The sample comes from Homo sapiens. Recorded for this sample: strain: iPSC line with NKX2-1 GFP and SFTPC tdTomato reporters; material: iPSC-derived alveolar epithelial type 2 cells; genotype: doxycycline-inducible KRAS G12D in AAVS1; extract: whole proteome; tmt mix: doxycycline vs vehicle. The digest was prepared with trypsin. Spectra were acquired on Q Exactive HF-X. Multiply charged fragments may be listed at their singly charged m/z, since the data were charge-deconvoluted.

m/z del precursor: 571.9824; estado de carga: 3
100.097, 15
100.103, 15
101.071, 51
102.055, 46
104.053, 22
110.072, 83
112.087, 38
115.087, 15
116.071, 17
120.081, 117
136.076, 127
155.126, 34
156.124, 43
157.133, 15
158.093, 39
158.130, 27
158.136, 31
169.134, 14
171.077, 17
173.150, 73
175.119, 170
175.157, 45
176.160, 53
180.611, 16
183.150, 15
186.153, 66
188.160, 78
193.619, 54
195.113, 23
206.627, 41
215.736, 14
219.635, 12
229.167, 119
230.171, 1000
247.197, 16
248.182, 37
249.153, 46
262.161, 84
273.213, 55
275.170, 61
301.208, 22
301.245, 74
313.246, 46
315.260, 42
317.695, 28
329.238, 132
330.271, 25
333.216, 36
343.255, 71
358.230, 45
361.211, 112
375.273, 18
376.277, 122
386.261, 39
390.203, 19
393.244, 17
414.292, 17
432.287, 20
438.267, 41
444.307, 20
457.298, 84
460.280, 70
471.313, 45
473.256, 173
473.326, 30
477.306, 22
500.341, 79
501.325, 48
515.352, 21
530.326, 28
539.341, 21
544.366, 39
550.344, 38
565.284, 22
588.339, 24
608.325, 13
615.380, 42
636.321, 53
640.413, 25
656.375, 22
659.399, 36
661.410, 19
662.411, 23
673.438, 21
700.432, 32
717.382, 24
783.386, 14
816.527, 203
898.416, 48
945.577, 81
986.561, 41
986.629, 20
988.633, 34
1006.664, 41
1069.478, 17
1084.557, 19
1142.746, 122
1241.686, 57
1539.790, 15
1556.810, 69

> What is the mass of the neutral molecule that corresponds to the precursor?
1712.925 Da, from (m/z − 1.00728) × 3.

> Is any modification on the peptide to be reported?
Yes (a TMT 6/10/11-plex tag on the N-terminus and a TMT 6/10/11-plex tag on K9).

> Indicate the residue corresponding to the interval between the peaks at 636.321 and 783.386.
They sit 147.065 apart, and that matches phenylalanine (F) (residue mass 147.068).

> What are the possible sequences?
[+229.1629]-QDYFDGNLK[+229.1629]R (confidence 0.99)

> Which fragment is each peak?
- 175.119: y1
- 816.527: y5
- 1241.686: y8
- 358.230: b1
- 473.256: b2
- 636.321: b3
- 783.386: b4
- 898.416: b5
- 1069.478: b7
- 158.093: y1-NH3
- 515.352: y2-NH3
- 608.325: a3
- 101.071: Imm-Q
- 112.087: Imm-R-NH3
- 120.081: Imm-F
- 136.076: Imm-Y
- 230.171: whole tag